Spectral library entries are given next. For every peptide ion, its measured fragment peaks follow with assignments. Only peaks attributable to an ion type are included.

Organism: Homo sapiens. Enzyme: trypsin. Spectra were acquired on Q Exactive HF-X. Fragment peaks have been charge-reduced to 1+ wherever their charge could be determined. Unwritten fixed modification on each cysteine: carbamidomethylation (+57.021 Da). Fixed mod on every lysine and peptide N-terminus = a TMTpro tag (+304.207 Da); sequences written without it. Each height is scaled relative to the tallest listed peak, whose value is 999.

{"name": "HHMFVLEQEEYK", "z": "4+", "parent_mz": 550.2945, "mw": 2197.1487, "mass_to_charge": [1326.697,1198.638,1069.594,1041.599,956.510,928.515,857.442,829.447,743.427,725.415,710.373,682.378,614.384,579.333,451.320,442.274,414.279,307.695,305.214,279.116,258.109,247.144,243.134,240.098,219.149,136.076,120.081,110.072], "rel_int": [55,186,183,34,780,286,999,282,75,35,852,169,358,747,663,270,37,46,73,38,58,33,39,66,31,581,52,181], "ion": ["b8","b7","b6","a6","b5","a5","b4","a4","y3","y3-H2O","b3","a3","y2","b2","y1","b1","a1","y2^2","whole tag","internal MF","internal EQ","internal FV","internal LE","internal EQ-H2O","internal FV-CO","imm. Y","imm. F","imm. H"]}
Match confidence: 99%